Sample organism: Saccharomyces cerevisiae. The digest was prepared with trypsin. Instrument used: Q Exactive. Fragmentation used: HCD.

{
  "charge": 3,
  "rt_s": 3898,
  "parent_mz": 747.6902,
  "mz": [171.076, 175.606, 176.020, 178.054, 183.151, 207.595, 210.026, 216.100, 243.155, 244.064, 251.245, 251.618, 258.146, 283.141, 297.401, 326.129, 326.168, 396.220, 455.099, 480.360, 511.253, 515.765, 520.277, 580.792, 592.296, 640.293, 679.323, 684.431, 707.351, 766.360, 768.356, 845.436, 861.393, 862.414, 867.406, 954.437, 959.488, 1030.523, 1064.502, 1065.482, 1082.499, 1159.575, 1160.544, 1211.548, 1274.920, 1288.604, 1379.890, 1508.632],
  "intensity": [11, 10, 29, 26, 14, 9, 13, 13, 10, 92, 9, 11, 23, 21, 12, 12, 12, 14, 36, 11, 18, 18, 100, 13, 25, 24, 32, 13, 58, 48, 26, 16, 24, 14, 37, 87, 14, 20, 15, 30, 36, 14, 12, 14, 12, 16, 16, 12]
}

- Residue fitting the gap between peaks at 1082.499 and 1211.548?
  The distance between the peaks is 129.049, which fits the residue mass of glutamate (E), 129.043.

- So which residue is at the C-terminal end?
  K, lysine.

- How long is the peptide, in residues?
  Its length is 20 residues.

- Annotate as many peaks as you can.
  592.296 y5
679.323 y6
766.360 y7
867.406 y8
954.437 y9
1082.499 y10
1211.548 y11
861.393 y16++
258.146 b2
520.277 b4
845.436 b7
959.488 b8
1030.523 b9
515.765 b9++
1159.575 b10
1064.502 y10-H2O
1065.482 y10-NH3
216.100 int. QS
511.253 int. PLDNA
640.293 int. PLDNAE

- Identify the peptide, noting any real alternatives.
  KEYVPLDNAEQSTSSSQETK, 0.99

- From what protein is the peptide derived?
  H/ACA ribonucleoprotein complex subunit CBF5 (CBF5, P33322), residues 384 to 403.